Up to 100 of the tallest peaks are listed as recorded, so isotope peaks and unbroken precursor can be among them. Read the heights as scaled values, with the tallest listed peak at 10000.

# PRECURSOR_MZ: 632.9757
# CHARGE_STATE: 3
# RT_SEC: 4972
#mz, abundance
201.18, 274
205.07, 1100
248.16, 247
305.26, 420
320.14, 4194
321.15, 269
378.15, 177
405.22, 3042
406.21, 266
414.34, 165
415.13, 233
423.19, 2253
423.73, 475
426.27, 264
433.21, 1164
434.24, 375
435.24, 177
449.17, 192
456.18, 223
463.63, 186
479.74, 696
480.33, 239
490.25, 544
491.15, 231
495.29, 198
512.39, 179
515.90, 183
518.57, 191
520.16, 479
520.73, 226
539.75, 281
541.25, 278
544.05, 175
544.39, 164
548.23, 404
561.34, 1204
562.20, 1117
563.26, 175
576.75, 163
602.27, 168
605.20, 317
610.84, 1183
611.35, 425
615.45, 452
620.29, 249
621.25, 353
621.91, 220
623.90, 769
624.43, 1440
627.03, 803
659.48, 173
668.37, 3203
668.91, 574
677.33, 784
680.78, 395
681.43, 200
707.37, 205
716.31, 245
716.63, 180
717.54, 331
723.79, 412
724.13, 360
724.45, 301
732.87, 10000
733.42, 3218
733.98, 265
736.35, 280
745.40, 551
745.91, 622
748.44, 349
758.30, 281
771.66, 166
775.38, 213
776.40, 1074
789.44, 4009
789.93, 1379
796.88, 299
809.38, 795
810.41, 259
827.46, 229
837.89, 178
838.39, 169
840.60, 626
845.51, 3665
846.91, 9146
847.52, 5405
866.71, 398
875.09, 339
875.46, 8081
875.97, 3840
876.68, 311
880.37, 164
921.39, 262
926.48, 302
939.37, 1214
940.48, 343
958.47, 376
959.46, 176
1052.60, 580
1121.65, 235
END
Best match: FGDIEDVYLPADKETGK
ID confidence: 99%
Other candidates: none
Monoisotopic mass: 1895.9153 Da | Cleavages seen: 9 of 16 | Protein: RRM domain-containing protein (AB1Y20_015521, A0AB34JX08) | Precursor neutral mass: 1895.905 Da
Peak annotations: b2 = 205.07; y3 = 305.26; b3 = 320.14; a4 = 405.22; y8^2 = 423.19; b4 = 433.21; y9^2 = 479.74; y10^2 = 561.34; y11^2 or b11^2 = 610.84; parent-H2O^3 = 627.03; y12^2 or b12^2 = 668.37; b7-H2O = 758.30; b7 = 776.40; y14^2 = 789.44; b14^2 = 796.88; y8 = 845.51; y15^2 = 846.91; b15^2 = 847.52; y16^2 = 875.46; b8-H2O = 921.39; b8 = 939.37; y9 = 958.47; y9 M+1 = 959.46; b9 = 1052.60; y10 = 1121.65

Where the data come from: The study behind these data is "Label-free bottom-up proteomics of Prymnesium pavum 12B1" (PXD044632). In terms of species, the sample is from Prymnesium parvum. The protease here was trypsin. Acquired on Orbitrap Fusion with CID. MS2 resolution: low (0.5 m/z tolerance).